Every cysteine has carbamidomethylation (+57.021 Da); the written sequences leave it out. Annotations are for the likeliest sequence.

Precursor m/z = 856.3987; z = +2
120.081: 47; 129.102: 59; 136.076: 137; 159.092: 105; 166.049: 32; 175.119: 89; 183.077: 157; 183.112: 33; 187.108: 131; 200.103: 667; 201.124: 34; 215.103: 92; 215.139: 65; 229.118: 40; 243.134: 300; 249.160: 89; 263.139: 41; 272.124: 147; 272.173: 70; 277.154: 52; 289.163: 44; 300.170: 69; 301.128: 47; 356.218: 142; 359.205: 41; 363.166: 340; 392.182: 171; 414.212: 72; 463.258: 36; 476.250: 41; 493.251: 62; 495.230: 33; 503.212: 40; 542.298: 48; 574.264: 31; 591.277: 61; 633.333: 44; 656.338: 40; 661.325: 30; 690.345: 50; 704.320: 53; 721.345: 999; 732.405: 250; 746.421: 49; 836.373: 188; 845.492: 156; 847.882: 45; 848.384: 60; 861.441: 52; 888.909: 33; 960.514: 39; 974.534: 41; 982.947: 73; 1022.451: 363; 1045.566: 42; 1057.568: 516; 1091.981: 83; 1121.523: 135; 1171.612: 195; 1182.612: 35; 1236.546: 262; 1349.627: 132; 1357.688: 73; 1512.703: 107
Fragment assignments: 175.119 y1 | 289.163 y2 | 493.251 y4 | 721.345 y6 | 836.373 y7 | 1022.451 y8 | 1121.523 y9 | 1236.546 y10 | 1349.627 y11 | 1512.703 y12 | 200.103 b2 | 363.166 b3 | 476.250 b4 | 591.277 b5 | 690.345 b6 | 704.320 y6-NH3 | 503.212 y8-NH3++ | 183.077 b2-NH3 | 847.882 parent-NH3++ | 187.108 int(DV-CO) | 201.124 int(LD-CO) | 215.103 int(DV) | 229.118 int(LD) | 249.160 int(YL-CO) | 277.154 int(YL) | 392.182 int(YLD) | 120.081 imm. F | 136.076 imm. Y | 159.092 imm. W | 848.384 parent-NH3++ isotope
Best candidate: AQYLDVWDPMGFNR - almost certain, 99%
Molecular formula: C78H110N20O22S
Monoisotopic mass: 1710.7824 Da
Mass error: +0.2 ppm
Explained intensity: 61%
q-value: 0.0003
Protein: Uncharacterized protein (PSYICH_LOCUS4754, A0A9P0CKP9)
Species: Psylliodes chrysocephalus
Probably mixed in: IELWNPDIPIYSPR (2+, m/z 856.95): 243.134 b2 | 272.173 y2 | 356.218 b3 | 359.205 y3 | 542.298 b4 | 656.338 b5 | 732.405 y6 | 845.492 y7 | 960.514 y8 | 1057.568 y9 | 1171.612 y10 | 1357.688 y11

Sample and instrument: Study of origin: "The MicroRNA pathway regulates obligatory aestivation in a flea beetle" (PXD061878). This sample is of Psylliodes chrysocephalus origin. Recorded for this sample: material: whole body, adult females (pool of 4). Proteins were cut into peptides with trypsin. Recorded with HCD fragmentation (instrument: Q Exactive).